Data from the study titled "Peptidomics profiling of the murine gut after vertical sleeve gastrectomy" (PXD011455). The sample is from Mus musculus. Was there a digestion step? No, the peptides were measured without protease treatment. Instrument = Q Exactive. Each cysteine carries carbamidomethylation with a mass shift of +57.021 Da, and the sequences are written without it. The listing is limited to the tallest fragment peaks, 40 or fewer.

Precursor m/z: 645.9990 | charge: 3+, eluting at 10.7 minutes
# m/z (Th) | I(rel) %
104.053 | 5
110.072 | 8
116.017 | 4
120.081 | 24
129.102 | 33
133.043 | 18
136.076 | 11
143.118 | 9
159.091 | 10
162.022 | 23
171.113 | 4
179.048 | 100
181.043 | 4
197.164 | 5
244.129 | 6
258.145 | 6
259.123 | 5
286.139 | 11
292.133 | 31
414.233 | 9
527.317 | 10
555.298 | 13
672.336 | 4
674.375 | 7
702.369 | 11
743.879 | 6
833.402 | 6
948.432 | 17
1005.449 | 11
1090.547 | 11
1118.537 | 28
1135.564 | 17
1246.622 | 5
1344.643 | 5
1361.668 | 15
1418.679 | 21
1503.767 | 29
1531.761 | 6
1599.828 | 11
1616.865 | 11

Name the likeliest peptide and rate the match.
RIGNNFMDGLKDGIILC (confident)

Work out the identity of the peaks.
{"179.05": "y1", "292.13": "y2", "1503.77": "a14", "1118.54": "b10", "120.08": "imm(F)", "1418.68": "b13", "133.04": "imm(C(cam))", "948.43": "b8", "1361.67": "b12", "555.30": "b5", "1090.55": "a10", "1005.45": "b9", "286.14": "int DGL", "702.37": "b6", "414.23": "int DGLK", "143.12": "int IG-CO", "674.38": "a6", "833.40": "b7", "1531.76": "b14", "244.13": "int KD", "104.05": "imm(M)", "1246.62": "b11", "1344.64": "b12-NH3", "171.11": "int IG", "672.34": "y6-H2O"}

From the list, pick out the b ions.
b5, b6, b7, b8, b9, b10, b11, b12, b13 and b14.